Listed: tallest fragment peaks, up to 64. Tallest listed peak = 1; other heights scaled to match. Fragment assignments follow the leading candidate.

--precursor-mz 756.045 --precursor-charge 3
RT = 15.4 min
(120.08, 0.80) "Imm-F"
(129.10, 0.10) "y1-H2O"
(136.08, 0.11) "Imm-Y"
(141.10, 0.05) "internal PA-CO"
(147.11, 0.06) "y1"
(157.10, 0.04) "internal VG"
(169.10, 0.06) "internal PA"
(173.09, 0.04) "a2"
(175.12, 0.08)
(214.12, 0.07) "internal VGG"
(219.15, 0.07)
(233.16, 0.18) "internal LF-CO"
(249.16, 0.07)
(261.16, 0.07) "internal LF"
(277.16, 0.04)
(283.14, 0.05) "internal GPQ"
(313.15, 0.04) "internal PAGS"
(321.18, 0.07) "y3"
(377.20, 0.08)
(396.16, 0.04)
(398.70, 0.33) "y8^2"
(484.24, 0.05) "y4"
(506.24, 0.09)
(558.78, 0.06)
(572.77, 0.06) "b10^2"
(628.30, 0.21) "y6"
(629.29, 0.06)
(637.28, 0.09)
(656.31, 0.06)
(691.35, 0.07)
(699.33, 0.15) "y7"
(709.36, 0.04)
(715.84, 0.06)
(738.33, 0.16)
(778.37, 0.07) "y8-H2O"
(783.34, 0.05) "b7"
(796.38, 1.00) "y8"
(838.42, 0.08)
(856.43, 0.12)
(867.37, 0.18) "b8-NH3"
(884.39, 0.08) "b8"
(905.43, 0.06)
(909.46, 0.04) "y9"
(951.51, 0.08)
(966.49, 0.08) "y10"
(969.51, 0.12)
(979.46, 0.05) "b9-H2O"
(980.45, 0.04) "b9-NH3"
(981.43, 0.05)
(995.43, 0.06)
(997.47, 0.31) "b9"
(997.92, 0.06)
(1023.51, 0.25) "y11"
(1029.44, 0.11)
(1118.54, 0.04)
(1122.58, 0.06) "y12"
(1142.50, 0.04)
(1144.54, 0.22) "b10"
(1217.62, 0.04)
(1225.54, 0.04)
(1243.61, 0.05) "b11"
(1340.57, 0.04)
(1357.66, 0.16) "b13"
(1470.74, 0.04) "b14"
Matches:
- AEGPQHYTLFVGGLPAGSYSSK | 99%
Molecular formula: C103H152N26O32; Theoretical neutral mass: 2265.1066 Da; Bond coverage: 13 of 21; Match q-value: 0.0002; Neutral mass: 2265.113 Da

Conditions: Single run from the rat cardiomyoblast cell line H9c2, labelled GA. Experimental condition: strain: H9c2. The digest was prepared with trypsin. Which fragmentation method? HCD.